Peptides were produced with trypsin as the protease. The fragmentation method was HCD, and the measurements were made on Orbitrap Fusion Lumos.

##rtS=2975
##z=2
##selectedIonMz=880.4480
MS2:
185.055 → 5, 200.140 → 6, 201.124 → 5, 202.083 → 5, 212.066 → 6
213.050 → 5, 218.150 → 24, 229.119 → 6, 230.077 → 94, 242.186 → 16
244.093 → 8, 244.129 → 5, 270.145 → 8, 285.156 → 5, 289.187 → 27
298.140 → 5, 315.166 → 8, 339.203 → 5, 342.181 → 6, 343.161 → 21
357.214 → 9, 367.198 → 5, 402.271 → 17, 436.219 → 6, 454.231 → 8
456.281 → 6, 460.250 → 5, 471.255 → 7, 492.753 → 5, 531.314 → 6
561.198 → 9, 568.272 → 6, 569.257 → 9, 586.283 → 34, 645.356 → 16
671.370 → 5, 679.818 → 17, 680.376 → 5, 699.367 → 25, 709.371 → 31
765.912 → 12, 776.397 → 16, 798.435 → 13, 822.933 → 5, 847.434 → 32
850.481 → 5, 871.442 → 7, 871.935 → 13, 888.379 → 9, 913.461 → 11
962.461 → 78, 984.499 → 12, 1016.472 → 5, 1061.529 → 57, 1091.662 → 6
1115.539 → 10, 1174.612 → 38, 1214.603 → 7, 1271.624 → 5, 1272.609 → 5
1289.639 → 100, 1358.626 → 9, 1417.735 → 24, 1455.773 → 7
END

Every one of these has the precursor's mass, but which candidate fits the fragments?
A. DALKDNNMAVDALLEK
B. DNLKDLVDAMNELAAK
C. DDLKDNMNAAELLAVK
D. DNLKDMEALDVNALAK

B, that is, DNLKDLVDAMNELAAK. Matched b and y ions: 1 for A, 27 for B, 1 for C and 14 for D.

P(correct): 99%
Ion assignments: y2 218.150, y3 289.187, y4 402.271, y5 531.314, y6 645.356, y7 776.397, y8 847.434, y9 962.461, y10 1061.529, y11 1174.612, y12 1289.639, y13 1417.735, y13++ 709.371, y14++ 765.912, y15++ 822.933, b2 230.077, b3 343.161, b4 471.255, b5 586.283, b6 699.367, b7 798.435, b8 913.461, b9 984.499, b9++ 492.753, b10 1115.539, b12 1358.626, b12++ 679.818, y2-H2O 200.140, y2-NH3 201.124, y12-H2O 1271.624, y12-NH3 1272.609, b2-H2O 212.066, b2-NH3 213.050, b4-NH3 454.231, b5-H2O 568.272, b5-NH3 569.257, a2 202.083, a3 315.166, a6 671.370, p-H2O++ 871.442, p-NH3++ 871.935, int(DL) 229.119, int(LK) 242.186, int(NE) 244.093, int(KD) 244.129, int(LKD) 357.214, int(KDLV) 456.281